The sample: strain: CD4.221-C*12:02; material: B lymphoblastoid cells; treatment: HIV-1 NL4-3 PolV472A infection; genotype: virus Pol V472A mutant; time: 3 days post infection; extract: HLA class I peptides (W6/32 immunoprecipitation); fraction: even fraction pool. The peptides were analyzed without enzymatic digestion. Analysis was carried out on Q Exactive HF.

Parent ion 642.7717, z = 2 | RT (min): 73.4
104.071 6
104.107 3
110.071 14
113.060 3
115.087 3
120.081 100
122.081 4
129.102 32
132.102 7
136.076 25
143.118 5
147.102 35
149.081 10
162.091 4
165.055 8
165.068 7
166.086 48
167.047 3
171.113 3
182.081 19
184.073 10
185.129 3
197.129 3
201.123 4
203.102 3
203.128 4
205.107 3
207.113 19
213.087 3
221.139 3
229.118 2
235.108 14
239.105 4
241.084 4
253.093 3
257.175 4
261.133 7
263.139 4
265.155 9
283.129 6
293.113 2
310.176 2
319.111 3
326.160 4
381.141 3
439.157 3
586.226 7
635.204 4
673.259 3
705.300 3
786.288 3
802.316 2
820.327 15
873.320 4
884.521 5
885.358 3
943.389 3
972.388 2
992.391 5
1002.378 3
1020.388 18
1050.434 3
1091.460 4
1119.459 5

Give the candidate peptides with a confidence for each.
FSFDAHDPCVF
Confidence in the match: confident, 99%
Other contenders: -

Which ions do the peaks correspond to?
{"immonium H": 110.071, "immonium F": 120.081, "y1": 166.086, "a2": 207.113, "int(DP)": 213.087, "b2": 235.108, "int(HD)": 253.093, "y2": 265.155, "int(DAHD)": 439.157, "b6": 705.300, "b7-18": 802.316, "b7": 820.327, "y8-18": 885.358, "a9": 992.391, "b9-18": 1002.378, "b9": 1020.388, "y9": 1050.434, "a10": 1091.460, "b10": 1119.459}

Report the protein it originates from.
Suppressor of cytokine signaling 4 (SOCS4, Q8WXH5, Homo sapiens), residues 342 to 352 (shared; other genes: 1).

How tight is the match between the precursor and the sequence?
+0.6 ppm, based on a calculated m/z of 642.7713.